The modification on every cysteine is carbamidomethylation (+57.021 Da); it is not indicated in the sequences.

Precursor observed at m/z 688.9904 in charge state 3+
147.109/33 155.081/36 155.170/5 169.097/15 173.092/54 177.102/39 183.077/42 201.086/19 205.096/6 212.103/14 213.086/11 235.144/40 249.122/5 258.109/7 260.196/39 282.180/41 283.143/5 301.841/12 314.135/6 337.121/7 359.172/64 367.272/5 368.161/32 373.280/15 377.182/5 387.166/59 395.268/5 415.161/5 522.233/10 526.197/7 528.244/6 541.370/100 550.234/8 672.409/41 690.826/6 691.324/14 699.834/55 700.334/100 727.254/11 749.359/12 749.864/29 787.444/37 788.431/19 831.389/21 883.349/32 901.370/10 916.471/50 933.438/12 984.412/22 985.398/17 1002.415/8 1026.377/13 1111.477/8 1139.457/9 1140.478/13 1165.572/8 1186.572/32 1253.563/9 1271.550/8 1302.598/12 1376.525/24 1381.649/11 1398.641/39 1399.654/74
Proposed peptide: EAGFYVPDTFEDMPALLK with a sodium ion in place of a proton (+21.982 Da) (unlocalised), fairly high, 90%
Protein's organism: Sordaria macrospora
Peaks accounted for: y2+ (260.196) | y3+ (373.280) | y5+ (541.370) | y6+ (672.409) | y7+ (787.444) | y8+ (916.471) | y12+ (1398.641) | y12++ (699.834) | y13++ (749.359) | b2+ (201.086) | b3+ (258.109) | b8+ (901.370) | b9+ (1002.415) | y12-NH3+ (1381.649) | y12-H2O++ (690.826) | y12-NH3++ (691.324) | b2-H2O+ (183.077) | b4-H2O+ (387.166) | b5-H2O+ (550.234) | b8-H2O+ (883.349) | b9-H2O+ (984.412) | a2+ (173.092) | internal PA (169.097) | internal GF-CO (177.102) | internal GF (205.096) | internal TF (249.122) | internal PAL (282.180) | internal GFY (368.161) | internal DMPA (415.161) | internal PD(na)TFED (727.254)

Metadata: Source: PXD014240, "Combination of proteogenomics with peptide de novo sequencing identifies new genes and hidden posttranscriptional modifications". The sample under study is from Sordaria macrospora. Conditions of this sample: strain: R19027 (wild type); genotype: wild type; genome: PRJNA391581; material: mycelium; time: 7 days; medium: BMM liquid medium; method: trypsin digestion, pH 8. Proteolysis: trypsin.